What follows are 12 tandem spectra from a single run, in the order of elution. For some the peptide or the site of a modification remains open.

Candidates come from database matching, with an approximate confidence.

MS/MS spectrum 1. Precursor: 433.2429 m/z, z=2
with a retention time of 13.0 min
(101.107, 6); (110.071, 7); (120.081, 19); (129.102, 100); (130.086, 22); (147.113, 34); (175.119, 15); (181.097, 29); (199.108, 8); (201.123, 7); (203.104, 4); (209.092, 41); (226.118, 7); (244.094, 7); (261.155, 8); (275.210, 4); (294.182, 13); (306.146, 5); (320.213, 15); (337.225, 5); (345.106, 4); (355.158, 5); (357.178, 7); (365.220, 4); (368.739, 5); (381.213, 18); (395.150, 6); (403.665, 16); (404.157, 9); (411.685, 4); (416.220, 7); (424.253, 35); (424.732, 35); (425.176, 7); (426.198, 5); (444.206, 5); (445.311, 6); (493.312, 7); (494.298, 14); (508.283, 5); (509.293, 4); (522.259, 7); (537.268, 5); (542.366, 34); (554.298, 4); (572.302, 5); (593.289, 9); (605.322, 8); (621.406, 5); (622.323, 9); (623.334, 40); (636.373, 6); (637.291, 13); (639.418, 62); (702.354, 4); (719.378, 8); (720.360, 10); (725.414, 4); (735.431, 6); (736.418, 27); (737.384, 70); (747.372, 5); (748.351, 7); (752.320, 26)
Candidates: {"KNELSFK": "near certain"}
Calculated monoisotopic mass: 864.4705 Da | Precursor mass error: +0.8 ppm | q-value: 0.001 | Termini: one end was not made by the enzyme
Assigned peaks: 101.107: a1, 120.081: F immonium, 129.102: y1-18, 130.086: y1-17, 147.113: y1, 226.118: b2-17, 294.182: y2, 355.158: b3-17, 357.178: int(NEL), 381.213: y3, 424.732: p-17^2, 444.206: int(NELS), 494.298: y4, 554.298: b5-18, 572.302: b5, 605.322: y5-18, 623.334: y5, 702.354: b6-17, 719.378: b6, 720.360: y6-17, 737.384: y6

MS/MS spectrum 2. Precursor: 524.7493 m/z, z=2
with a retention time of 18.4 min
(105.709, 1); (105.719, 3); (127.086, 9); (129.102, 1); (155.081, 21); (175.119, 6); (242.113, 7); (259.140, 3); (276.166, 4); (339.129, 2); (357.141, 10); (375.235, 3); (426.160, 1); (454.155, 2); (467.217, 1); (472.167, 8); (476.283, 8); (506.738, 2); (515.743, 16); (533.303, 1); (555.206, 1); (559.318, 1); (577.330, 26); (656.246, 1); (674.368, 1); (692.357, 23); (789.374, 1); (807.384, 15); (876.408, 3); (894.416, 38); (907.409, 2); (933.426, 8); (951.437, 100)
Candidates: {"PGSDDTTVTR": "near certain"}
Calculated monoisotopic mass: 1047.4833 Da | Precursor mass error: +0.7 ppm | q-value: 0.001 | Termini: one end was not made by the enzyme
Assigned peaks: 127.086: a2, 155.081: b2, 175.119: y1, 242.113: b3, 259.140: y2-17, 276.166: y2, 339.129: b4-18, 357.141: b4, 375.235: y3, 454.155: b5-18, 467.217: y9-18^2, 472.167: b5, 476.283: y4, 515.743: p-18^2, 555.206: b6-18, 559.318: y5-18, 577.330: y5, 656.246: b7-18, 692.357: y6, 789.374: y7-18, 807.384: y7, 876.408: y8-18, 894.416: y8, 933.426: y9-18, 951.437: y9

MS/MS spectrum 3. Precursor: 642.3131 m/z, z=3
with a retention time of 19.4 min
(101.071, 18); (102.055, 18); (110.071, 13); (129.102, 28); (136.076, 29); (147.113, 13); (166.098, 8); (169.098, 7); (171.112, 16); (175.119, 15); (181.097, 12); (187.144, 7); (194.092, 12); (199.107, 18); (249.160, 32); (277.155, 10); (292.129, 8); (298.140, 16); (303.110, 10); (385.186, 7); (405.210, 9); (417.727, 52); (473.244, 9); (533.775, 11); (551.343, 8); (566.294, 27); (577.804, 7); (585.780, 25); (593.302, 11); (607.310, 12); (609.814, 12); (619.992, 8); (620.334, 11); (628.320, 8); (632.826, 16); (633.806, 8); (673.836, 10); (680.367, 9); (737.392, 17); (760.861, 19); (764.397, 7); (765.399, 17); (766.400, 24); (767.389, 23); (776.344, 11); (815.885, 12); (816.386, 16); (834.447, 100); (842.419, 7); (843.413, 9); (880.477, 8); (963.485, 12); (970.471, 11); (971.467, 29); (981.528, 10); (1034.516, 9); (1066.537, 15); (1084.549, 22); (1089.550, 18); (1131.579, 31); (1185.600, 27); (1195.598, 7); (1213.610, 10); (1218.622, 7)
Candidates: {"LYQC[+71.0371]GASPAEPGEFTKR": "very likely"}
Calculated monoisotopic mass: 1923.9149 Da | Precursor mass error: +1.3 ppm | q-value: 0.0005
Assigned peaks: 101.071: Q immonium, 102.055: E immonium, 136.076: Y immonium, 169.098: int(PA), 175.119: y1, 249.160: a2, 277.155: b2, 292.129: int(YQ), 298.140: int(PAE), 303.110: int(QC[+71.0371]), 405.210: b3, 417.727: y7^2, 473.244: y8-18^2, 566.294: y10^2, 609.814: y11^2, 673.836: y13^2, 680.367: y5, 737.392: y6, 760.861: y14^2, 776.344: b7-18, 815.885: y15-18^2, 816.386: y15-17^2, 834.447: y7, 963.485: y8, 1034.516: y9, 1131.579: y10, 1218.622: y11

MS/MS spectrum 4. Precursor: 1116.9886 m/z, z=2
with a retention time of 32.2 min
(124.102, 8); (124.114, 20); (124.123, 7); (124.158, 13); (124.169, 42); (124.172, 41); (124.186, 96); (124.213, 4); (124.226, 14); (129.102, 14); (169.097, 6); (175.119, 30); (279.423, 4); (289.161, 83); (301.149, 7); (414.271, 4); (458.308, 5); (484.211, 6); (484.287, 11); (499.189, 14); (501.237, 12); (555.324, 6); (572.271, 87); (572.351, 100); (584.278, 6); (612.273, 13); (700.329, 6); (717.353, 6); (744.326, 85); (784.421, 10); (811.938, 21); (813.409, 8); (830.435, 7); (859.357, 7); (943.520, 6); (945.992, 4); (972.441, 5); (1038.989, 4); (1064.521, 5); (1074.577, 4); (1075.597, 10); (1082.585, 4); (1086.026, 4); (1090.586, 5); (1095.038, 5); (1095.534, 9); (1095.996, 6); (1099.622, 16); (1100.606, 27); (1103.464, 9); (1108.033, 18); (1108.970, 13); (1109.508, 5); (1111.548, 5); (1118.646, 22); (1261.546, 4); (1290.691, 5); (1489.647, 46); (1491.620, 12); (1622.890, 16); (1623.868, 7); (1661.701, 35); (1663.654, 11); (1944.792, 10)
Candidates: {"VLRDCDVE[-18.0106]CVM[+15.9949]LDGDAPDGGR": "long shot", "VLRDCD[-18.0106]VECVM[+15.9949]LDGDAPDGGR": "long shot"}
The fragments leave the site open.
Assigned peaks (top candidate): 175.119: y1, 289.161: y3, 484.211: y5-17, 484.287: b4, 501.237: y5, 572.271: y6, 744.326: y8, 859.357: y9, 972.441: y10, 1261.546: b11, 1489.647: b13, 1661.701: b15, 1944.792: b18

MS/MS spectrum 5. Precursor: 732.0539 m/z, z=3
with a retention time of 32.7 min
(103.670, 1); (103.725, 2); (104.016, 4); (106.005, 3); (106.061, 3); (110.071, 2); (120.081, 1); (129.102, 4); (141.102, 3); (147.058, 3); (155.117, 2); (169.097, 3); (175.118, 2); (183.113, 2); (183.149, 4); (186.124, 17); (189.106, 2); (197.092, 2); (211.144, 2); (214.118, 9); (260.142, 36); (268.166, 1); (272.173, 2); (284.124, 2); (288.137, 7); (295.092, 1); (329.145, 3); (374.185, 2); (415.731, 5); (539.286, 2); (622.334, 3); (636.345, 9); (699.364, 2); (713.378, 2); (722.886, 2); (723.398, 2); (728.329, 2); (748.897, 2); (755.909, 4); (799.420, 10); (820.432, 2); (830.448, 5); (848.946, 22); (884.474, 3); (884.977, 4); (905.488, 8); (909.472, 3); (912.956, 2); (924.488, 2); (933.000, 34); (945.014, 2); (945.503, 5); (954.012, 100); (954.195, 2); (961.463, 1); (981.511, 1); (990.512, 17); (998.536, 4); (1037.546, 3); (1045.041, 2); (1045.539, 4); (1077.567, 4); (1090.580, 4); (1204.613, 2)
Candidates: {"NVDPAVTAYVEEDRKLFAR picked at isotope +1": "very likely"}
Calculated monoisotopic mass: 2192.1226 Da | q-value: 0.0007
Assigned peaks: 120.081: F immonium, 175.118: y1, 186.124: a2, 197.092: b2-17, 214.118: b2, 268.166: int(PAV), 284.124: int(DPA), 329.145: b3, 622.334: y16^3, 713.378: y11^2, 748.897: y12^2, 799.420: y13^2, 848.946: y14^2, 884.474: y15^2, 884.977: y15^2 iso1, 924.488: y16-17^2, 933.000: y16^2, 981.511: y17-18^2, 990.512: y17^2

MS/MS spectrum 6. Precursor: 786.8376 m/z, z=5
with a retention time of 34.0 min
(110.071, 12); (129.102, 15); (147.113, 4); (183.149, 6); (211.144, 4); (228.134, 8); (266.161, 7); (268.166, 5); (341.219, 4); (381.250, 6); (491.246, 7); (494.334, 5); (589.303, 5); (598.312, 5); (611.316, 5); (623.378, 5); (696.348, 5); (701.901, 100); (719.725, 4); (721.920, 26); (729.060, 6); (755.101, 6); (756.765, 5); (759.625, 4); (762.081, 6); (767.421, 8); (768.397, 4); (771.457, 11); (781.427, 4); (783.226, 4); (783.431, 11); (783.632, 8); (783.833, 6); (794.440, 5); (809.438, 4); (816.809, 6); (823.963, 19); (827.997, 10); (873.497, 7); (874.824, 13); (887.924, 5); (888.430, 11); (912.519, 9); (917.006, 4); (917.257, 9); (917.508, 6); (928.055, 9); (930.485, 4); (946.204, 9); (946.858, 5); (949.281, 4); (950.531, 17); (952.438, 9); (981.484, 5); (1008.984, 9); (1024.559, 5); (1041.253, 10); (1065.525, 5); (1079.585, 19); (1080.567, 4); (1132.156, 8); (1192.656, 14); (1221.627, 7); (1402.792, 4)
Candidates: {"HKAMDLIGDLTLC[+71.0371]GKPILGHVIAIKPGHGPNTELTAK": "long shot"}
Assigned peaks: 110.071: H immonium, 129.102: y1-18, 147.113: y1, 266.161: b2, 381.250: int(PILG), 491.246: b9^2, 589.303: b11-18^2, 598.312: b11^2, 611.316: y12^2, 696.348: b6, 729.060: b20^3, 755.101: y22^3, 762.081: b21^3, 767.421: y15^2, 783.226: p-18^5, 783.431: p-17^5, 783.632: p-17^5 iso1, 783.833: p-17^5 iso2, 809.438: b7, 816.809: y24^3, 823.963: y16^2, 873.497: y17^2, 874.824: y25^3, 912.519: y26^3, 930.485: y9, 946.204: y27^3, 981.484: b9, 1024.559: b19^2, 1041.253: y30^3, 1132.156: y22^2, 1221.627: y12

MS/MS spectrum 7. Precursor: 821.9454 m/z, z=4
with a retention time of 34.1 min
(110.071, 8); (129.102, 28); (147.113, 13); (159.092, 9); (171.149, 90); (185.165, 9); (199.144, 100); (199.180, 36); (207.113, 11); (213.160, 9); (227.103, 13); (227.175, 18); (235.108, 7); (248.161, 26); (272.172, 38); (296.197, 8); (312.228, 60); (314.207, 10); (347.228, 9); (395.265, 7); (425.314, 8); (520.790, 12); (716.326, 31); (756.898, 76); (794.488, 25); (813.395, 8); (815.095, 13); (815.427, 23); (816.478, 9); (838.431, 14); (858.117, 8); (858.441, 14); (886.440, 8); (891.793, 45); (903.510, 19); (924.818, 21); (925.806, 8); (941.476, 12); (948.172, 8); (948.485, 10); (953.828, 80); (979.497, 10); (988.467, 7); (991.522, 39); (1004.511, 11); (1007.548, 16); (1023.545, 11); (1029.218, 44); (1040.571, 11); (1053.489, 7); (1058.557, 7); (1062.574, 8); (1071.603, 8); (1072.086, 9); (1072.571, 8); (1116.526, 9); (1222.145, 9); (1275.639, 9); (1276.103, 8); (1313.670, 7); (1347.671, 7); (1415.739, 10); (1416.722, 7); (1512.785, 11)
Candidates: {"VVLLSVTEGEDKPLKYPPMFHSADVALVTK picked at isotope +1": "near certain"}
Calculated monoisotopic mass: 3282.7574 Da | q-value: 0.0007
Assigned peaks: 110.071: H immonium, 129.102: y1-18, 147.113: y1, 171.149: a2, 185.165: int(VL-28), 199.144: b2, 199.180: int(LL-28), 213.160: int(VL), 227.175: int(LL), 248.161: y2, 296.197: int(LLS-18), 312.228: b3, 314.207: int(LLS), 347.228: y3, 425.314: b4, 520.790: y10^2, 756.898: y14^2, 815.095: y22^3, 815.427: y22^3 iso1, 816.478: y8, 838.431: y15^2, 858.117: y23^3, 891.793: y24^3, 903.510: y9, 924.818: y25^3, 953.828: y26^3, 991.522: y27^3, 1007.548: y18^2, 1023.545: y10-17, 1029.218: y28^3, 1040.571: y10, 1071.603: y19^2, 1222.145: y22^2, 1415.739: y13, 1512.785: y14

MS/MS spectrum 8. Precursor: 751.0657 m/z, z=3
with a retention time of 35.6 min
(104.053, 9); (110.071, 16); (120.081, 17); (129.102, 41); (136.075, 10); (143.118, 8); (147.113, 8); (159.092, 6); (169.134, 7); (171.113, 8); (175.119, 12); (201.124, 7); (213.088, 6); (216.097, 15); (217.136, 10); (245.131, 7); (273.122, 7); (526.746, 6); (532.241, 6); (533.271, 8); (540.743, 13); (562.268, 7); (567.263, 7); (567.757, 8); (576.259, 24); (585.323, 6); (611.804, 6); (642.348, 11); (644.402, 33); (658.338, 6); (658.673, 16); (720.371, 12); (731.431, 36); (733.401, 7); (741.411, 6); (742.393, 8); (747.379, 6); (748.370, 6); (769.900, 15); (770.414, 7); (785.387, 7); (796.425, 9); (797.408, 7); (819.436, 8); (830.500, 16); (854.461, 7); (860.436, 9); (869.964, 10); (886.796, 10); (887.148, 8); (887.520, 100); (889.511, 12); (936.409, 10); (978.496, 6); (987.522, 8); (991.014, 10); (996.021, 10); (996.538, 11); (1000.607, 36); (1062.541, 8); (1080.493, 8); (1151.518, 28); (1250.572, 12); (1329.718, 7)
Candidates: {"SQGMSQKDFAAVLGVSPSTLVK picked at isotope +1": "very likely"}
Calculated monoisotopic mass: 2249.1726 Da | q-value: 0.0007
Assigned peaks: 104.053: M immonium, 120.081: F immonium, 129.102: y1-18, 143.118: int(AV-28), 147.113: y1, 171.113: int(AV), 216.097: b2, 273.122: b3, 540.743: b10^2, 567.263: b11-18^2, 576.259: b11^2, 644.402: y6, 731.431: y7, 830.500: y8, 887.520: y9, 1000.607: y10, 1080.493: b10, 1151.518: b11, 1250.572: b12

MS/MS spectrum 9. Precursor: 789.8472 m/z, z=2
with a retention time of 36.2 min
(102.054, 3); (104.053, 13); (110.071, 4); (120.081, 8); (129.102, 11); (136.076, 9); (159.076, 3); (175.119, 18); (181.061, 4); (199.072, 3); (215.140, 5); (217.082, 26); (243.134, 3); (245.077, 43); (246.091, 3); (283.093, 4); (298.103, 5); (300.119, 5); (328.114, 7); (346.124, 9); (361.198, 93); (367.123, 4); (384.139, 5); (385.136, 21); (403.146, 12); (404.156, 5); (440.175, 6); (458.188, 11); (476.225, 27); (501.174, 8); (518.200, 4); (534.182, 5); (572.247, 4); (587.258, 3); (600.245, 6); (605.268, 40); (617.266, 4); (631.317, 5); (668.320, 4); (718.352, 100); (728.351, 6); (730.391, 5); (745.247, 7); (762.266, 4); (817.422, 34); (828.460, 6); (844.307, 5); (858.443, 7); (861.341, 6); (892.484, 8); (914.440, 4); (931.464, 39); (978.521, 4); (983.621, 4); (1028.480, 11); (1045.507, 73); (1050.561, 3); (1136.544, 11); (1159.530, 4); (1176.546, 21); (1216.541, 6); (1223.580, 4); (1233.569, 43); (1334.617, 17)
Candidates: {"DETGMNNVLEDWR": "near certain"}
Calculated monoisotopic mass: 1577.6780 Da | Precursor mass error: +1.2 ppm | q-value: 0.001 | Termini: one end was not made by the enzyme
Assigned peaks: 102.054: E immonium, 104.053: M immonium, 159.076: int(TG), 175.119: y1, 215.140: int(LE-28), 217.082: a2, 243.134: int(LE), 245.077: b2, 246.091: int(MN), 328.114: b3-18, 346.124: b3, 361.198: y2, 385.136: b4-18, 403.146: b4, 476.225: y3, 534.182: b5, 587.258: y4-18, 605.268: y4, 718.352: y5, 745.247: b7-17, 762.266: b7, 817.422: y6, 844.307: b8-17, 861.341: b8, 914.440: y7-17, 931.464: y7, 1028.480: y8-17, 1045.507: y8, 1159.530: y9-17, 1176.546: y9, 1216.541: y10-17, 1233.569: y10, 1334.617: y11

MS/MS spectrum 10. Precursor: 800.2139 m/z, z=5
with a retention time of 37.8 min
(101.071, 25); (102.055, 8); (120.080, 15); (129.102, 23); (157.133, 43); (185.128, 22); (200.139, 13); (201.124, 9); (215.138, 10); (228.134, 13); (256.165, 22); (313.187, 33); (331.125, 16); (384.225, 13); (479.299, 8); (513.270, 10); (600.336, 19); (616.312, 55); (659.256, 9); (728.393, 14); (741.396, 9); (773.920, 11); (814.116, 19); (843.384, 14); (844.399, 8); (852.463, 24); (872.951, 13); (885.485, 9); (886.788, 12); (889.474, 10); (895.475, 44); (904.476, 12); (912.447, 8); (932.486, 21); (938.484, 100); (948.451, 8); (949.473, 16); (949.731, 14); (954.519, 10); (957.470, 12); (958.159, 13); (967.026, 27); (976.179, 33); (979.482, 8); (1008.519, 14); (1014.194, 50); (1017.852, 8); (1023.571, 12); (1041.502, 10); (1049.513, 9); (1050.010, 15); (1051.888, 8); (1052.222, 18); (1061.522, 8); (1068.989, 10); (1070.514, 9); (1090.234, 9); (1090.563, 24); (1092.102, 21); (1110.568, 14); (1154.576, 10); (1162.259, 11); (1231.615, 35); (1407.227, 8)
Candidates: {"AIQAESGADINIEEDGTVHIYAAKQEGLDRALELVTR picked at isotope +1": "very likely"}
Calculated monoisotopic mass: 3995.0236 Da | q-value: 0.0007
Assigned peaks: 101.071: Q immonium, 102.055: E immonium, 157.133: a2, 185.128: b2, 200.139: int(AK), 201.124: int(TV), 228.134: int(IN), 313.187: b3, 331.125: int(SGAD), 384.225: b4, 479.299: y8^2, 513.270: b5, 600.336: y5-17, 728.393: y19^3, 814.116: y22^3, 843.384: b9, 852.463: y23^3, 895.475: y24^3, 938.484: y25^3, 967.026: y17^2, 976.179: y26^3, 1014.194: y27^3, 1023.571: y18^2, 1051.888: y28^3, 1052.222: y28^3 iso1, 1070.514: b11, 1090.234: y29^3, 1090.563: y29^3 iso1, 1092.102: y19^2, 1407.227: y25^2

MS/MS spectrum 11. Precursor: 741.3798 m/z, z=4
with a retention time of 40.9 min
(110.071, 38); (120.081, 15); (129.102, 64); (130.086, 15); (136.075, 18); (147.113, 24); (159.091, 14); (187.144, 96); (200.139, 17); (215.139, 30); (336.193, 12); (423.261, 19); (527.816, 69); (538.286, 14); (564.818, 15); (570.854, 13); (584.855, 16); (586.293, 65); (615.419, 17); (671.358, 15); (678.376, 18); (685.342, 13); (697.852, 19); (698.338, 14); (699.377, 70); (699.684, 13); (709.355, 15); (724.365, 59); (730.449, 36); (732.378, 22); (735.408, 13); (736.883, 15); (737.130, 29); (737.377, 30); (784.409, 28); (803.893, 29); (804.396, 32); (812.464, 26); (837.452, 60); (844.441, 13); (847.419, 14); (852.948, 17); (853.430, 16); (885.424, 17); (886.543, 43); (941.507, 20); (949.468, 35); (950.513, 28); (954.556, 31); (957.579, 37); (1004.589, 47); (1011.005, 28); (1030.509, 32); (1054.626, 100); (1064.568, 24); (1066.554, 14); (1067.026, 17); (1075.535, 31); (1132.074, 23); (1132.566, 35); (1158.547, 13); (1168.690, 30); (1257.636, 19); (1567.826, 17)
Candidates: {"ERAQTIIENCVHPDYKNILWDYLK picked at isotope +1": "near certain"}
Calculated monoisotopic mass: 2960.4855 Da | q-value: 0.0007
Assigned peaks: 110.071: H immonium, 129.102: y1-18, 130.086: y1-17, 136.075: Y immonium, 147.113: y1, 159.091: W immonium, 187.144: int(TI-28), 215.139: int(TI), 423.261: y3, 538.286: y4, 586.293: b5, 678.376: y10^2, 697.852: b12^2, 699.377: b6, 724.365: y5, 736.883: p-17^4, 737.130: p-17^4 iso1, 737.377: b13-18^2, 784.409: y12^2, 803.893: b14^2, 804.396: b14^2 iso1, 812.464: b7, 837.452: y6, 844.441: y13-17^2, 852.948: y13^2, 885.424: b15^2, 941.507: b8, 949.468: b16^2, 1011.005: y16^2, 1064.568: y8, 1067.026: y17-17^2, 1075.535: y17^2, 1132.074: y18^2, 1132.566: y18^2 iso1, 1158.547: b10, 1257.636: b11, 1567.826: y12

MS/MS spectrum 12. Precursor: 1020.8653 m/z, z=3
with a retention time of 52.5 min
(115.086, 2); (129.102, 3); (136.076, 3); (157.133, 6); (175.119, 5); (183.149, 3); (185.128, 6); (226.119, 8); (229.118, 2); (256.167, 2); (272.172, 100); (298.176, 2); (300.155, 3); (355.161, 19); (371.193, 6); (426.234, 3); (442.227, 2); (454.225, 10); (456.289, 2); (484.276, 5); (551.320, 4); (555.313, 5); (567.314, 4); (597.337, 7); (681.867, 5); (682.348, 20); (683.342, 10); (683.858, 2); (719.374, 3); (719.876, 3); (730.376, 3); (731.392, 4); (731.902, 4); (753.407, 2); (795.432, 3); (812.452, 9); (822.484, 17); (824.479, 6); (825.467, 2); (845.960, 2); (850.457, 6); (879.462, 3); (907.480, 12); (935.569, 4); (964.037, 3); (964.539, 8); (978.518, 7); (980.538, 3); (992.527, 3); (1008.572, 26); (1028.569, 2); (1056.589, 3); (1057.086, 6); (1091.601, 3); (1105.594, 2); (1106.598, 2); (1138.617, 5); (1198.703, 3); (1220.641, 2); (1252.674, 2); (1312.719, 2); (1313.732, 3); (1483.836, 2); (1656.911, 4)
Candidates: {"ALAQQVADRIGQDAVCSLEIAGPGFINFR picked at isotope +1": "very likely"}
Calculated monoisotopic mass: 3058.5658 Da | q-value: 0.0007
Assigned peaks: 157.133: a2, 175.119: y1, 185.128: b2, 256.167: b3, 683.858: b13^2, 719.374: b14^2, 719.876: b14^2 iso1, 753.407: y6, 850.457: y7, 907.480: y8, 978.518: y9, 1091.601: y10, 1106.598: b11-17, 1220.641: y11

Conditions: The sample is from Akkermansia muciniphila ATCC BAA-835. Recorded for this sample: strain: MucT (ATCC BAA-835); material: cells; medium: basal medium; treatment: vehicle control; time: 21 h. Protein digestion was performed with trypsin. Spectra were recorded on Orbitrap Exploris 480 using HCD fragmentation.